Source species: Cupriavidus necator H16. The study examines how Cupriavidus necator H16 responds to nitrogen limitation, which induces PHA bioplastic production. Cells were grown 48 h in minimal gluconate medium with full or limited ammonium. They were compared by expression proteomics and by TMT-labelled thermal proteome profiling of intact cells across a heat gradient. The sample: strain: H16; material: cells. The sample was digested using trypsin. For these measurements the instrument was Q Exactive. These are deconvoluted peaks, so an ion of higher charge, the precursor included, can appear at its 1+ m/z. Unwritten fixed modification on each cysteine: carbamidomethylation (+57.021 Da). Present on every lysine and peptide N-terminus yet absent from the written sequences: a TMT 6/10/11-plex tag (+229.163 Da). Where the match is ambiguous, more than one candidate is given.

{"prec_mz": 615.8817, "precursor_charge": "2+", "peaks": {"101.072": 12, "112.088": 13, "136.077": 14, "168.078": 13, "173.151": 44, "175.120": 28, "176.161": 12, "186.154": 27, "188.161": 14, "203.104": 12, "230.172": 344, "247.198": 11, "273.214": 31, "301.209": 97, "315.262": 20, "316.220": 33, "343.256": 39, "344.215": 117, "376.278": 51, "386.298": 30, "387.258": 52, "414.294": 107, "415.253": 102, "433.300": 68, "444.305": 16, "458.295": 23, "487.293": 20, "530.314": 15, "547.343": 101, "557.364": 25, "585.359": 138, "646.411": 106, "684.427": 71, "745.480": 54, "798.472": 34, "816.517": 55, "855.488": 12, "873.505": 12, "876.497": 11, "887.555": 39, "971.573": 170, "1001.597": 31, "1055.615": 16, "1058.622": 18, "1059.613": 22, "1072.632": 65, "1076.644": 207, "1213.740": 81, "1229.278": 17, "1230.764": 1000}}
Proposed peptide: NAAVVNGK
How sure: 99%
Modified residues: only the fixed ones
Calculated monoisotopic mass: 1229.7498 Da
Error: -0.7 ppm
Backbone bonds with an ion: 7 of 7
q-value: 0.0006
Source protein: peptidylprolyl isomerase (H16_A1514, Q0KBH5)
Location: 25-32
Specificity: one end was not made by the enzyme
Ions assigned: [(230.172, "whole tag"), (316.220, "a(1)"), (344.215, "b(1)"), (376.278, "y(1)"), (387.258, "a(2)"), (415.253, "b(2)"), (433.300, "y(2)"), (458.295, "a(3)"), (530.314, "y(3)-17"), (547.343, "y(3)"), (557.364, "a(4)"), (585.359, "b(4)"), (646.411, "y(4)"), (684.427, "b(5)"), (745.480, "y(5)"), (798.472, "b(6)"), (816.517, "y(6)"), (855.488, "b(7)"), (887.555, "y(7)"), (1230.764, "precursor")]